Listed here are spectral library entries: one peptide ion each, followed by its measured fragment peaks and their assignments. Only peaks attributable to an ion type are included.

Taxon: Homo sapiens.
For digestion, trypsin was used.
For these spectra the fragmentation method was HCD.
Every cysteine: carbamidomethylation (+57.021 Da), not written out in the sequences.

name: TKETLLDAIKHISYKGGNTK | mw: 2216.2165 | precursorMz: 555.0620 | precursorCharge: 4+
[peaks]
m/z=110.071 | I=0.04 | id=imm H;
m/z=129.102 | I=1.00 | id=y1-H2O;
m/z=130.086 | I=0.04 | id=y1-NH3;
m/z=136.075 | I=0.05 | id=imm Y;
m/z=147.112 | I=0.04 | id=y1;
m/z=212.139 | I=0.05 | id=b2-H2O;
m/z=213.123 | I=0.03 | id=b2-NH3;
m/z=230.149 | I=0.12 | id=b2;
m/z=248.160 | I=0.03 | id=y2;
m/z=300.154 | I=0.07 | id=internal LDA;
m/z=326.170 | I=0.07 | id=internal ETL-H2O;
m/z=341.180 | I=0.03 | id=b3-H2O;
m/z=342.202 | I=0.02 | id=internal LLD;
m/z=344.179 | I=0.02 | id=internal ETL;
m/z=359.191 | I=0.05 | id=b3;
m/z=379.243 | I=0.02 | id=internal IKH;
m/z=413.239 | I=0.02 | id=internal LLDA;
m/z=419.223 | I=0.02 | id=y4;
m/z=460.239 | I=0.02 | id=b4;
m/z=476.244 | I=0.17 | id=y5;
m/z=552.792 | I=0.03 | id=y10++;
m/z=573.322 | I=0.05 | id=b5;
m/z=604.339 | I=0.06 | id=y6;
m/z=616.838 | I=0.03 | id=y11++;
m/z=766.413 | I=0.05 | id=y14++;
m/z=767.404 | I=0.04 | id=y7;
m/z=801.430 | I=0.02 | id=b7;
m/z=822.953 | I=0.03 | id=y15++;
m/z=854.433 | I=0.12 | id=y8;
m/z=967.517 | I=0.08 | id=y9;
m/z=1104.576 | I=0.09 | id=y10;
m/z=1232.667 | I=0.03 | id=y11
END
Match confidence: near certain

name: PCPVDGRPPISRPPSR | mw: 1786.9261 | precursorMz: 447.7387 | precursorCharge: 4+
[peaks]
m/z=175.119 | I=0.03 | id=y1;
m/z=230.095 | I=0.19 | id=a2;
m/z=258.089 | I=0.13 | id=b2;
m/z=407.239 | I=0.46 | id=y11+++;
m/z=455.267 | I=0.02 | id=y8++;
m/z=456.257 | I=0.07 | id=y4;
m/z=503.792 | I=0.11 | id=y9++;
m/z=510.954 | I=0.91 | id=y14+++;
m/z=511.289 | I=1.00 | id=y14+++ isotope;
m/z=564.297 | I=0.15 | id=y15+++;
m/z=564.633 | I=0.19 | id=y15+++ isotope;
m/z=601.838 | I=0.03 | id=y11-NH3++;
m/z=659.362 | I=0.08 | id=y12-NH3++;
m/z=717.395 | I=0.02 | id=y13++
END
Match confidence: near certain

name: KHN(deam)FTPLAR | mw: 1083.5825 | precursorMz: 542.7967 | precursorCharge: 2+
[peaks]
m/z=101.108 | I=0.04 | id=a1;
m/z=110.071 | I=0.65 | id=imm H;
m/z=120.081 | I=0.23 | id=imm F;
m/z=175.119 | I=0.26 | id=y1;
m/z=249.134 | I=0.04 | id=b2-NH3;
m/z=266.161 | I=0.20 | id=b2;
m/z=381.187 | I=0.11 | id=b3;
m/z=456.293 | I=0.09 | id=y4;
m/z=469.745 | I=0.20 | id=y8-H2O++;
m/z=478.750 | I=0.71 | id=y8++;
m/z=533.787 | I=0.04 | id=p-H2O++;
m/z=534.288 | I=0.11 | id=p-NH3++;
m/z=557.338 | I=0.11 | id=y5;
m/z=704.409 | I=0.57 | id=y6;
m/z=801.421 | I=0.08 | id=y7-H2O;
m/z=802.410 | I=0.08 | id=y7-NH3;
m/z=819.434 | I=1.00 | id=y7;
m/z=956.493 | I=0.09 | id=y8
END
Match confidence: near certain